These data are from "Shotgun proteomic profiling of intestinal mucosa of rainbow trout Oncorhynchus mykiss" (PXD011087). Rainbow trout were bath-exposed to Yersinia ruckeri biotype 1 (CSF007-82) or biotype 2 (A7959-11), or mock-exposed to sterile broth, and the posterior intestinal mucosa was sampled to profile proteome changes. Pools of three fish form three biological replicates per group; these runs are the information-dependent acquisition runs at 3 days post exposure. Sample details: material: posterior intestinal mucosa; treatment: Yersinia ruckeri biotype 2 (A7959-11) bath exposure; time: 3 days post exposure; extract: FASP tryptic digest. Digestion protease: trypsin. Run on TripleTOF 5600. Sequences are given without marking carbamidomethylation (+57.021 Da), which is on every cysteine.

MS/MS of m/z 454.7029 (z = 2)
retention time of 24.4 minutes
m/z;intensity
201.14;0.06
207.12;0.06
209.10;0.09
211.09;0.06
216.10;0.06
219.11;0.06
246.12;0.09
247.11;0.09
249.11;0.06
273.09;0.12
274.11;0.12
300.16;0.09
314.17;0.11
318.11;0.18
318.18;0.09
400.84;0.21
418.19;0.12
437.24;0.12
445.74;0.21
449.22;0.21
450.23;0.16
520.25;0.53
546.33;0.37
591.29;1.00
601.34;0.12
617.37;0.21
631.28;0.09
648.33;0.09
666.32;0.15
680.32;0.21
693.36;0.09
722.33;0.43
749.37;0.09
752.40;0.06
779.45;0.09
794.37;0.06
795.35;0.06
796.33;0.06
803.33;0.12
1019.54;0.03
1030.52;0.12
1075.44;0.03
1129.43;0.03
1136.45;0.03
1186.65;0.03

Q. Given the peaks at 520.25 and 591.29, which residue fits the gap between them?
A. Between the peaks lies a gap of 71.04, matching alanine (A), for which the residue mass is 71.04.

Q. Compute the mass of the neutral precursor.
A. The calculation (m/z − 1.00728) × 2 returns 907.391 Da.

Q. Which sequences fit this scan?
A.
1. DAMAAMNGK: 0.99

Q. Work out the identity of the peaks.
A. 449.22 -> y4, 520.25 -> y5, 591.29 -> y6, 722.33 -> y7, 318.11 -> b3, 300.16 -> y3-18

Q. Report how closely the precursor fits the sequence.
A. m/z calculated: 454.7019. Resulting error: +2.3 ppm.

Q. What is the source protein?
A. Cold inducible RNA binding protein (cirbp, A0A8K9UUU1), residues 61 to 69; number of other genes with the same peptide: 2.

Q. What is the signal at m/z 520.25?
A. What appears at m/z 520.25 is y5, namely the last 5 residues (AMNGK), charge 1+.